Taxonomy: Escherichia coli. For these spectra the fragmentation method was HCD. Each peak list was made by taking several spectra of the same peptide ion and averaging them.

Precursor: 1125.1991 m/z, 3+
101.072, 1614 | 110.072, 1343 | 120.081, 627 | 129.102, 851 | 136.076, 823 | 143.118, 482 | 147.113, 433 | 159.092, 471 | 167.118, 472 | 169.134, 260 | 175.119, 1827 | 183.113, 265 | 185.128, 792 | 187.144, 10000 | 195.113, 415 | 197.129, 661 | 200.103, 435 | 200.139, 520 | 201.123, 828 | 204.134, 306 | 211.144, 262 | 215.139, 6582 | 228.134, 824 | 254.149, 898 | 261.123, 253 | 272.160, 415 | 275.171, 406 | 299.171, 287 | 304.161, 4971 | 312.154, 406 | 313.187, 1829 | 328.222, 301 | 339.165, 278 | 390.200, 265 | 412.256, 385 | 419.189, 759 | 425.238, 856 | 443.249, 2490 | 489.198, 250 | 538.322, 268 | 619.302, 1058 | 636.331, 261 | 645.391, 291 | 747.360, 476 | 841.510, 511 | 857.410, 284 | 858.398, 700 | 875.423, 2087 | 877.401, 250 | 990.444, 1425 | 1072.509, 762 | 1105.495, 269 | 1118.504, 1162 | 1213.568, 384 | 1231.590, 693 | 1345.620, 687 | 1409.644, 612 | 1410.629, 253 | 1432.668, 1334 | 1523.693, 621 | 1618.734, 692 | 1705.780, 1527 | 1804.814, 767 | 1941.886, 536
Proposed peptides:
1. TIIDIMEMYHALHVSWSN(+0.98)LQDQQSIDER: good, 90%
Mods: deamidation on N18 | Explained intensity: 70% | Bond coverage: 13 of 27 | Protein match: UPF0304 protein YfbU (yfbU, P0A8W8) | Organism: Escherichia coli
Identified fragments:
* 175.119 = y1
* 304.161 = y2
* 419.189 = y3
* 619.302 = y5
* 747.360 = y6
* 875.423 = y7
* 990.444 = y8
* 1118.504 = y9
* 1231.590 = y10
* 1409.644 = y23^2+
* 1523.693 = y25^2+
* 215.139 = b2
* 328.222 = b3
* 443.249 = b4
* 857.410 = y7-H2O
* 858.398 = y7-NH3
* 1213.568 = y10-H2O
* 197.129 = b2-H2O
* 425.238 = b4-H2O
* 538.322 = b5-H2O
* 187.144 = a2
* 183.113 = internal SI-H2O
* 185.128 = internal AL
* 201.123 = internal SI
* 489.198 = internal DIME
* 101.072 = immonium Q
* 110.072 = immonium H
* 136.076 = immonium Y
* 159.092 = immonium W